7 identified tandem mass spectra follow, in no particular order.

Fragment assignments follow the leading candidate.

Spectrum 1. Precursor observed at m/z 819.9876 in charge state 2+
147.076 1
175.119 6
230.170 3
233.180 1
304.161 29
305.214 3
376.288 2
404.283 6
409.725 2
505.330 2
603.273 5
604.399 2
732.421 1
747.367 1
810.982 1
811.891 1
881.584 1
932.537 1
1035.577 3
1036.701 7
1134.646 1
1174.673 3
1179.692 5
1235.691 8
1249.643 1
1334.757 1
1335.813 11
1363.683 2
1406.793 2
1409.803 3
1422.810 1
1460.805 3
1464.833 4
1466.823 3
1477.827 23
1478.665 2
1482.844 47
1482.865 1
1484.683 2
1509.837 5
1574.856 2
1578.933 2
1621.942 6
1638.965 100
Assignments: 175.119 [y1], 304.161 [y2], 305.214 [cleaved tag], 376.288 [a1], 404.283 [b1], 505.330 [b2], 603.273 [y5], 604.399 [b3], 732.421 [internal K(+304.21)PSD], 810.982 [parent-H2O++], 1035.577 [y6], 1036.701 [b4], 1134.646 [y7], 1235.691 [y8], 1335.813 [b7], 1638.965 [parent]
Best hit: (+304.21)-VTVK(+304.21)PSDER
Confidence: almost certain, 99%
Modifications: a TMTpro tag on the N-terminus and a TMTpro tag on K4
Elemental formula: C59[13C]14H125N15[15N]4O22
Cleavages seen: 6 of 8
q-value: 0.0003
Protein's organism: Python bivittatus

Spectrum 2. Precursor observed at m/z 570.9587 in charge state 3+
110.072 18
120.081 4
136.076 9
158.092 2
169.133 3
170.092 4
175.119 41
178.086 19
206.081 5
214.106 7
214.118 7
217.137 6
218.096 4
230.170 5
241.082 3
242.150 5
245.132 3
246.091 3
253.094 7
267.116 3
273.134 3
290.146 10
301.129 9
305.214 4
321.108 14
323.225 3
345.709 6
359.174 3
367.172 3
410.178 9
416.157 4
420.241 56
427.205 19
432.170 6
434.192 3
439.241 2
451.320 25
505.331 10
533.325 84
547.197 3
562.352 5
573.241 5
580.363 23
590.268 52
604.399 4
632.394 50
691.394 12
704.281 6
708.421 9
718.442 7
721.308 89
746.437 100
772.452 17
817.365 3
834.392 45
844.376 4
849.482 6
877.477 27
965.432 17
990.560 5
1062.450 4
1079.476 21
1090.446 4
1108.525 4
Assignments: 110.072 [imm. H], 136.076 [imm. Y], 158.092 [y1-NH3], 175.119 [y1], 214.106 [y3++], 214.118 [internal VN], 217.137 [internal ML-CO], 218.096 [internal NM-CO], 245.132 [internal ML], 246.091 [internal NM], 253.094 [internal HD], 273.134 [internal YH-CO], 290.146 [y2], 301.129 [internal YH], 305.214 [cleaved tag], 359.174 [internal NML], 410.178 [y3-NH3], 416.157 [internal YHD], 420.241 [b1], 427.205 [y3], 432.170 [internal MYH], 505.331 [a2], 533.325 [b2], 547.197 [internal MYHD], 573.241 [y4-NH3], 590.268 [y4], 604.399 [a3], 632.394 [b3], 704.281 [y5-NH3], 718.442 [a4], 721.308 [y5], 746.437 [b4], 817.365 [y6-NH3], 834.392 [y6], 849.482 [a5], 877.477 [b5], 965.432 [y7], 990.560 [b6], 1062.450 [y8-NH3], 1079.476 [y8]
Best hit: (+304.21)-DIVNMLMYHDR
Confidence: almost certain, 99%
Modifications: a TMTpro tag on the N-terminus
Elemental formula: C68[13C]7H120N18[15N]2O21S2
Cleavages seen: 10 of 10
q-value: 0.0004
Protein's organism: Python bivittatus

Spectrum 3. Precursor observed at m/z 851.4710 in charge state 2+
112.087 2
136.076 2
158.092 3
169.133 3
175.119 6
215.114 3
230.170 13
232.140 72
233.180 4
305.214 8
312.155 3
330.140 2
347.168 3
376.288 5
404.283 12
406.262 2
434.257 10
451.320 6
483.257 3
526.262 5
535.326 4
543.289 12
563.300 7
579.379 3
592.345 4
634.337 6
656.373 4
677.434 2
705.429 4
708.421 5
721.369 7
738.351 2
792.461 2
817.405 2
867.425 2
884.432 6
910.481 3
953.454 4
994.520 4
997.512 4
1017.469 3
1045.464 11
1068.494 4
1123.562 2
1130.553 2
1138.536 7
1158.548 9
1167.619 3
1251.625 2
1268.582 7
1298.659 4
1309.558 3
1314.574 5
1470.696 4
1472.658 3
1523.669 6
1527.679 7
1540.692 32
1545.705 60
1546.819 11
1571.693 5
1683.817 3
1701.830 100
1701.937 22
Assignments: 305.214 [cleaved tag], 376.288 [a1], 404.283 [b1], 451.320 [y1], 535.326 [b2], 579.379 [y2], 592.345 [b3], 677.434 [a4], 705.429 [b4], 708.421 [y3], 792.461 [b5], 910.481 [y5], 994.520 [b7], 997.512 [y6], 1123.562 [b8], 1167.619 [y8], 1251.625 [b9], 1298.659 [y9], 1701.937 [parent]
Best hit: (+304.21)-VMGISSDEQK(+304.21)
Confidence: highly likely, 90%
Modifications: a TMTpro tag on the N-terminus and a TMTpro tag on K10
Elemental formula: C60[13C]14H126N14[15N]4O24S
Cleavages seen: 8 of 9
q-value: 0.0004
Protein's organism: Python bivittatus

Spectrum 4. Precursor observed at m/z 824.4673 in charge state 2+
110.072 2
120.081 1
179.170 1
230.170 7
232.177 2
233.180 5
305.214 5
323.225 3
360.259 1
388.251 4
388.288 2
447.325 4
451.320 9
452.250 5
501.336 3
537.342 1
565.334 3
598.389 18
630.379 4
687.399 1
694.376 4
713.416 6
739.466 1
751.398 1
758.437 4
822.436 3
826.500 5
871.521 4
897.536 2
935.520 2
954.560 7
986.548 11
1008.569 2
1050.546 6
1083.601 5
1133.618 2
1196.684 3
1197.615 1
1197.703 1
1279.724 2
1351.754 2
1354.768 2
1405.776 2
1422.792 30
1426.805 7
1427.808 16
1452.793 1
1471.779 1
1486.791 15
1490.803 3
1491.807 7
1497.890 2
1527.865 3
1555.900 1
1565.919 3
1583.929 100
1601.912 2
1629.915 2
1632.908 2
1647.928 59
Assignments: 120.081 [imm. F], 305.214 [cleaved tag], 451.320 [y1], 452.250 [b1], 501.336 [b2-CH4SO], 537.342 [a2], 565.334 [b2], 598.389 [y2], 630.379 [b3-CH4SO], 687.399 [b4-CH4SO], 694.376 [b3], 713.416 [y3], 751.398 [b4], 758.437 [b5-CH4SO], 822.436 [b5], 826.500 [y4], 871.521 [b6-CH4SO], 897.536 [y5], 935.520 [b6], 954.560 [y6], 986.548 [b7-CH4SO], 1050.546 [b7], 1083.601 [y7], 1133.618 [b8-CH4SO], 1196.684 [y8], 1197.615 [b8], 1647.928 [parent]
Best hit: (+304.21)-M(+15.99)IEGALDFK(+304.21)
Confidence: almost certain, 99%
Modifications: a TMTpro tag on the N-terminus, oxidation on M1 and a TMTpro tag on K9
Elemental formula: C62[13C]14H124N12[15N]4O21S
Cleavages seen: 8 of 8
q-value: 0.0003
Protein's organism: Python bivittatus

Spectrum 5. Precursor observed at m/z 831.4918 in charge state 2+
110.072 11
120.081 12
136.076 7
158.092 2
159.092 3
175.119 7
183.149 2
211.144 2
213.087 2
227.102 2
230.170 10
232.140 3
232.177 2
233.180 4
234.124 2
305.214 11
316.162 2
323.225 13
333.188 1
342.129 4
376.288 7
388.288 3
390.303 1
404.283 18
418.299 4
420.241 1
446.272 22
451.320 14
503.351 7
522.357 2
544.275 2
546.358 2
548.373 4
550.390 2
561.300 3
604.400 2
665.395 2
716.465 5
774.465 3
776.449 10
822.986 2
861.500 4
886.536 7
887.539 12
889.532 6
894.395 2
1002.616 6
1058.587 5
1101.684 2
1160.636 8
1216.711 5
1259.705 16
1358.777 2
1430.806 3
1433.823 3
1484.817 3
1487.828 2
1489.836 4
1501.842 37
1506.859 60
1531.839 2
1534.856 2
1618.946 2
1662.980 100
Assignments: 158.092 [y1-NH3], 175.119 [y1], 232.140 [y2], 305.214 [cleaved tag], 316.162 [y3-NH3], 333.188 [y3], 376.288 [a1], 404.283 [b1], 446.272 [y4], 503.351 [b2], 544.275 [y5-NH3], 561.300 [y5], 604.400 [b3], 776.449 [b5], 822.986 [parent-NH3++], 886.536 [y8], 889.532 [b6], 1002.616 [b7], 1058.587 [y10], 1101.684 [b8], 1216.711 [b9]
Best hit: (+304.21)-VVTGDILVDITGR
Confidence: almost certain, 99%
Modifications: a TMTpro tag on the N-terminus
Elemental formula: C67[13C]7H129N17[15N]2O23
Cleavages seen: 11 of 12
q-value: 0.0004
Protein's organism: Python bivittatus

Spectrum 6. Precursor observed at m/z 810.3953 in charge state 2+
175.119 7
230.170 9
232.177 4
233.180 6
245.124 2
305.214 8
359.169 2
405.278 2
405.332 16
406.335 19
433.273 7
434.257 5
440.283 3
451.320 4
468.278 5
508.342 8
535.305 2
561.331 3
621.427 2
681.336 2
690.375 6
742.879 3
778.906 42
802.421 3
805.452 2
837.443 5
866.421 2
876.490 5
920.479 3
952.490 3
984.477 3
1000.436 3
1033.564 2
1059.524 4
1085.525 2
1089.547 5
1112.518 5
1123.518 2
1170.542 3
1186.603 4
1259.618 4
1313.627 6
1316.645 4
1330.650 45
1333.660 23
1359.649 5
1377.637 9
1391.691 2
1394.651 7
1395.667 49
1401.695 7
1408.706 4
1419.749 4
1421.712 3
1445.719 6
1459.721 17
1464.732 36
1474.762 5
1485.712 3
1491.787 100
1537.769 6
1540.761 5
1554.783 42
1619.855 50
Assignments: 175.119 [y1], 245.124 [y2-NH3], 305.214 [cleaved tag], 359.169 [y3-NH3], 405.278 [a1], 433.273 [b1], 561.331 [b2], 690.375 [b3], 837.443 [b4], 866.421 [y7-CH4SO], 920.479 [b5-CH4SO], 984.477 [b5], 1033.564 [b6-CH4SO], 1123.518 [y9-CH4SO]
Best hit: (+304.21)-QQEFM(+15.99)LM(+15.99)NSR
Confidence: highly likely, 90%
Modifications: a TMTpro tag on the N-terminus, oxidation on M5 and oxidation on M7
Elemental formula: C61[13C]7H111N17[15N]2O22S2
Cleavages seen: 6 of 9
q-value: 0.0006
Protein's organism: Python bivittatus

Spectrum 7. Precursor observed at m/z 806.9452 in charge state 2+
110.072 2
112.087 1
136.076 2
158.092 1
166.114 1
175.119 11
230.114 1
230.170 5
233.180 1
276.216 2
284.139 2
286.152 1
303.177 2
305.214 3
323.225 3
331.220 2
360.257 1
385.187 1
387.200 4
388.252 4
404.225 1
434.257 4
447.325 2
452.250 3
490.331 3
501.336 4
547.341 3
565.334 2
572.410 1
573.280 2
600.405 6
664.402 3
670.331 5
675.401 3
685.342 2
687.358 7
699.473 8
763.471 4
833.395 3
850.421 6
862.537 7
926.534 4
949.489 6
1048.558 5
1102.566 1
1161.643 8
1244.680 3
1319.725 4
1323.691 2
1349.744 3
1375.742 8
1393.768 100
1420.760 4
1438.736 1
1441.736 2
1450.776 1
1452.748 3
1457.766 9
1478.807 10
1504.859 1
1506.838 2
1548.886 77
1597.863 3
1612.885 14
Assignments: 112.087 [imm. R-NH3], 136.076 [imm. Y], 158.092 [y1-NH3], 175.119 [y1], 286.152 [y2-NH3], 303.177 [y2], 305.214 [cleaved tag], 385.187 [internal PWT], 387.200 [y3-NH3], 404.225 [y3], 452.250 [b1], 501.336 [b2-CH4SO], 565.334 [b2], 573.280 [y4-NH3], 600.405 [b3-CH4SO], 664.402 [b3], 670.331 [y5-NH3], 687.358 [y5], 699.473 [b4-CH4SO], 763.471 [b4], 833.395 [y6-NH3], 850.421 [y6], 862.537 [b5-CH4SO], 926.534 [b5], 949.489 [y7], 1048.558 [y8], 1161.643 [y9], 1420.760 [b9-H2O], 1612.885 [parent]
Best hit: (+304.21)-M(+15.99)LVVYPWTQR
Confidence: almost certain, 99%
Modifications: a TMTpro tag on the N-terminus and oxidation on M1
Elemental formula: C69[13C]7H118N16[15N]2O18S
Cleavages seen: 8 of 9
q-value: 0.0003
Protein's organism: Python bivittatus

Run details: The sample derives from Python bivittatus. The peptides result from digestion with trypsin. For these measurements the instrument was Q Exactive HF-X. Peaks come from MaxQuant's processed lists, in which most multiply charged fragments are given as 1+.